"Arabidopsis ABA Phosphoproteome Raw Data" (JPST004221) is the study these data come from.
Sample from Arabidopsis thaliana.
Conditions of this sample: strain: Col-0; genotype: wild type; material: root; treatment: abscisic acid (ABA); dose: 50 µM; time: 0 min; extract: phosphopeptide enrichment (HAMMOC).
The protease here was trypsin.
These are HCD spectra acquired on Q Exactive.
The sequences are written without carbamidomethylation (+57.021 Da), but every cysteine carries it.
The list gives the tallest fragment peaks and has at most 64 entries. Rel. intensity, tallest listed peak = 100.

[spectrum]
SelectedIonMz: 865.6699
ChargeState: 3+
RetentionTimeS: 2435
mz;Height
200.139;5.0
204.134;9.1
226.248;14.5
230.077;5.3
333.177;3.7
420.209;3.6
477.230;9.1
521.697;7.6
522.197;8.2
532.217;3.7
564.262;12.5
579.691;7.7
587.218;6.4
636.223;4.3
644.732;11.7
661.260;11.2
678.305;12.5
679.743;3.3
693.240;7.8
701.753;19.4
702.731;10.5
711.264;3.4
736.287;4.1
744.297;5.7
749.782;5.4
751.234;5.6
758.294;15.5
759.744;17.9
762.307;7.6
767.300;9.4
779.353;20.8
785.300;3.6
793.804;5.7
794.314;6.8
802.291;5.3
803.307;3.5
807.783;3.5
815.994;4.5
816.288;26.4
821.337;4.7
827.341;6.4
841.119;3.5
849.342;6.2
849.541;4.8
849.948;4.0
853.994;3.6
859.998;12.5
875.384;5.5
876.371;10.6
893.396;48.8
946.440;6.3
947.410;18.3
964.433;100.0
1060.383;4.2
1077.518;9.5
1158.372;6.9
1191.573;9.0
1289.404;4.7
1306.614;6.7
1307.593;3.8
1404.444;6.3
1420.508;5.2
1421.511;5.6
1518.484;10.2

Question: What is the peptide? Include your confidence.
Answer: MDREETS[+79.9663]DNMDNIANTNSGSEGK [95%]

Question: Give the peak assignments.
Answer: y2 204.13; int(DN) 230.08; y3 333.18; y4 420.21; y5 477.23; b4 532.22; y6 564.26; b9^2 579.69; b5 661.26; y7 678.31; b11^2 702.73; b6-H2O 744.30; b12-NH3^2 751.23; b12^2 759.74; b6 762.31; b13-H3PO4^2 767.30; y8 779.35; b13-NH3^2 807.78; b13^2 816.29; p-NH3^3 860.00; y9-H2O 875.38; y9-NH3 876.37; y9 893.40; y10-NH3 947.41; y10 964.43; y11 1077.52; b9 1158.37; b11 1404.44; b12-H3PO4 1420.51; b12-H3PO4 iso1 1421.51; b12 1518.48

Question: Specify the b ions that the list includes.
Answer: b4, b5, b6, b9, b11, b12 and b13.

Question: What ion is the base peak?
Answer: m/z 964.433 = y10; the last 10 residues (ANTNSGSEGK), charge 1+.

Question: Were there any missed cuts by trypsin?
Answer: 1, after R3.